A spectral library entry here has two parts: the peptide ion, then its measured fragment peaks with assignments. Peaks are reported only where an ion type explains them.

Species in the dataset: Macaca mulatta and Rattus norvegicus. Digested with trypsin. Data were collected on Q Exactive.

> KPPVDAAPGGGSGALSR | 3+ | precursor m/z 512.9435
175.119 26 y1+
212.102 12 internal-PGG
262.152 10 y2+
312.154 8 internal-PVD
375.235 13 y3+
409.209 13 internal-PPVD
420.719 8 y10-H2O++
429.724 45 y10++
446.272 11 y4+
480.245 18 internal-PPVDA
503.293 30 y5+
537.304 9 b5+
551.280 29 internal-PPVDAA
590.325 16 y6+
608.340 26 b6+
647.346 17 y7+
651.384 7 a7+
679.376 63 b7+
704.368 33 y8+
743.373 10 y9-H2O+
761.389 100 y9+
858.440 30 y10+
Confidence: 99%